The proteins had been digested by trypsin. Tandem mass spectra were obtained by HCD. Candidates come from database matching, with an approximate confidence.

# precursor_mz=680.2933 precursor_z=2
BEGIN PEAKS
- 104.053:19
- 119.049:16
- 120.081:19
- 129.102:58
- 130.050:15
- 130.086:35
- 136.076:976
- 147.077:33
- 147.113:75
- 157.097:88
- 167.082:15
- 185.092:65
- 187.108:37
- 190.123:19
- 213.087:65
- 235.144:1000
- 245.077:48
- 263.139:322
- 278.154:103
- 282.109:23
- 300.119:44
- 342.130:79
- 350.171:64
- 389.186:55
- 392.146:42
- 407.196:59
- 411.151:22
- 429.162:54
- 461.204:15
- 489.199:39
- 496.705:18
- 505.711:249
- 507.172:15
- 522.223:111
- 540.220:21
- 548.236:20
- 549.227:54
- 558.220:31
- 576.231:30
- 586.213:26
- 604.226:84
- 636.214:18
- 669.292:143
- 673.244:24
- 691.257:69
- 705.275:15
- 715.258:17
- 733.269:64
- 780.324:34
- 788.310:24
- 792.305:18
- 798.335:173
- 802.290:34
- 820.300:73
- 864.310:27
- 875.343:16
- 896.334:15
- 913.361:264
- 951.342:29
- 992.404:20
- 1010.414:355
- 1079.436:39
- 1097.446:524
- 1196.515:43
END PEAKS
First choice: YVSPDEFDEMK
Chance of being right: 99%
Calculated monoisotopic mass: 1358.5700 Da
Precursor error: +1.5 ppm
Matched intensity: 90%
Backbone bonds with an ion: 10 of 10
Measured neutral mass: 1358.572 Da
Marked peaks:
147.113 y1
278.154 y2
407.196 y3
522.223 y4
669.292 y5
798.335 y6
913.361 y7
1010.414 y8
505.711 y8 2+
1097.446 y9
549.227 y9 2+
1196.515 y10
263.139 b2
350.171 b3
129.102 y1-H2O
130.086 y1-NH3
389.186 y3-H2O
780.324 y6-H2O
896.334 y7-NH3
992.404 y8-H2O
496.705 y8-H2O 2+
1079.436 y9-H2O
540.220 y9-H2O 2+
235.144 a2
157.097 int. SP-CO
167.082 int. SP-H2O
185.092 int. SP
187.108 int. VS
213.087 int. PD
245.077 int. DE
282.109 int. SPD-H2O
300.119 int. SPD
342.130 int. PDE
392.146 int. DEF
429.162 int. SPDE
489.199 int. PDEF
507.172 int. DEFD
604.226 int. PDEFD
733.269 int. PDEFDE
104.053 immonium M
120.081 immonium F
136.076 immonium Y